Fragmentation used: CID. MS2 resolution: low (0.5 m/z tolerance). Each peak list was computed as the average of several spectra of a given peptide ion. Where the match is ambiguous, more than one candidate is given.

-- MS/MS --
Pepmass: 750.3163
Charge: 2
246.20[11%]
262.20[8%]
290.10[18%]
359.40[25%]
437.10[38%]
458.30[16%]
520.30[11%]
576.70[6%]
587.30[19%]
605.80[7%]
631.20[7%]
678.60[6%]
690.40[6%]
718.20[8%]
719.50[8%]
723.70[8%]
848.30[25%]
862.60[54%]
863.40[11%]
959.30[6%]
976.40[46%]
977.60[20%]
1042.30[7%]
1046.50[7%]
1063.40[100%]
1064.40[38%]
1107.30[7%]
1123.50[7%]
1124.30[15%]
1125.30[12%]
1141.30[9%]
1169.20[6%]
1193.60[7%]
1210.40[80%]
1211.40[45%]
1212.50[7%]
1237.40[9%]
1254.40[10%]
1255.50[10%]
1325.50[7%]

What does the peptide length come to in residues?
12 amino acid residues.

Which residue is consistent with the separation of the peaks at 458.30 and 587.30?
The distance between the peaks is 129.00, which fits the residue mass of glutamate (E), 129.04.

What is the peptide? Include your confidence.
* C[+57.0215]EFSNDC[+57.0215]EVIAR (very high, 99%)

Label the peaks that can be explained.
y9 at 1063.40; y10 at 1210.40; y7 at 862.60; y8 at 976.40; y10+i at 1211.40; b3 at 437.10; y9+i at 1064.40; y8+i at 977.60; y5 at 587.30; b2 at 290.10; y4 at 458.30; b9-NH3 at 1124.30; b9-NH3+i at 1125.30; y2 at 246.20; y7+i at 863.40; b10 at 1254.40; b10+i at 1255.50; b9 at 1141.30; b10-NH3 at 1237.40; a2 at 262.20; y10-NH3 at 1193.60; y9-NH3 at 1046.50; y10²⁺ at 605.80; b8 at 1042.30; b11 at 1325.50; y8-NH3 at 959.30

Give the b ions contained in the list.
b2, b3, b8, b9, b10 and b11.

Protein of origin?
4-diphosphocytidyl-2-C-methyl-D-erythritol kinase (ispE, P62615), residues 205 to 216.

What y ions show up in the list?
y2, y4, y5, y7, y8, y9 and y10.